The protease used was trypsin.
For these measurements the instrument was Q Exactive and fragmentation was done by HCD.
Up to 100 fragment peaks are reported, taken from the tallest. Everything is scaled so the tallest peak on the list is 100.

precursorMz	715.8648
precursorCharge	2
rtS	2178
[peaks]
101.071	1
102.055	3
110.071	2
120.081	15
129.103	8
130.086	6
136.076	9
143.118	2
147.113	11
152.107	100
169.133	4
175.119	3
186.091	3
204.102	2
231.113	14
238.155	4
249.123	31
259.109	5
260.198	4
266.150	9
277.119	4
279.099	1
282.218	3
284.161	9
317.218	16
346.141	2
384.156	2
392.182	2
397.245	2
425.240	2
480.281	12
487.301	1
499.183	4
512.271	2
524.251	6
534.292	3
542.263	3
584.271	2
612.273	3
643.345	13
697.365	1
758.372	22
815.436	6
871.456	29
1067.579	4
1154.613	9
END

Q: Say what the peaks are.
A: 147.11 y1 +K, 260.20 y2 +L, 317.22 y3 +G, 480.28 y4 +Y, 643.35 y5 +Y, 758.37 y6 +D, 871.46 y7 +L, 1067.58 y8 +K(cr), 534.29 y8++, 1154.61 y9 +S, 277.12 b2 +EF, 129.10 y1-H2O, 130.09 y1-NH3, 259.11 b2-H2O, 346.14 b3-H2O, 542.26 b4-H2O, 102.06 a1, 249.12 a2, 266.15 int(SK(cr)-H2O), 279.10 int(DY), 284.16 int(SK(cr)), 384.16 int(YYG), 392.18 int(LDY), 397.25 int(SK(cr)L), 425.24 int(K(cr)LD), 499.18 int(DYYG), 512.27 int(SK(cr)LD), 120.08 F immonium, 136.08 Y immonium

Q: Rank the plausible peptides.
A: EFSK(cr)LDYYGLK, probability 99%

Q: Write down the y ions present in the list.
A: y1, y2, y3, y4, y5, y6, y7, y8 and y9.

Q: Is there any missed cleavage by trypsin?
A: There are none.

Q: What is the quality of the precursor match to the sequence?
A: We calculate m/z 715.8637, so the error is +1.5 ppm.

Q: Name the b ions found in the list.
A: b2.